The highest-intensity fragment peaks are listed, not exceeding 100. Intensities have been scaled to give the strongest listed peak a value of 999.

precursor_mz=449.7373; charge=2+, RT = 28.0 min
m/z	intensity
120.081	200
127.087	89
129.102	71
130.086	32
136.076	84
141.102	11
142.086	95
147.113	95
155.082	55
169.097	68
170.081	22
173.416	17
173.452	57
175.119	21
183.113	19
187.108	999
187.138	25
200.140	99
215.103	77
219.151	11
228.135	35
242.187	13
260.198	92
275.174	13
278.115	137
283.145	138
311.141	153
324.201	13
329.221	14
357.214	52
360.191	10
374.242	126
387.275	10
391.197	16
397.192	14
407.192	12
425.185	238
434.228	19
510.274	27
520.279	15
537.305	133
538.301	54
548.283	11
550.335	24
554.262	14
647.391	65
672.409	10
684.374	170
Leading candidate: DVFYNIK
Reliability: near certain
Mods: none; Formula: C43H63N9O12; Theoretical neutral mass: 897.4596 Da; Matched intensity: 79%; Bonds covered: 5 of 6; Protein: Enolase (eno, Q8RI55); Location: 427-433; Protein's organism: Fusobacterium nucleatum
Peaks accounted for: 120.081 is F immonium | 129.102 is y1-H2O | 130.086 is y1-NH3 | 136.076 is Y immonium | 147.113 is y1 | 187.108 is a2 | 200.140 is int NI-CO | 215.103 is b2 | 228.135 is int NI | 242.187 is y2-H2O | 260.198 is y2 | 278.115 is int YN | 283.145 is int FY-CO | 311.141 is int FY | 357.214 is y3-NH3 | 374.242 is y3 | 391.197 is int YNI | 425.185 is int FYN | 520.279 is y4-NH3 | 537.305 is y4 | 684.374 is y5

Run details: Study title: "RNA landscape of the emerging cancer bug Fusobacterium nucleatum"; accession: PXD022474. The sample derives from Fusobacterium nucleatum subsp. nucleatum ATCC 23726. Protein digestion was performed with trypsin. Spectra were recorded on Orbitrap Fusion using HCD fragmentation.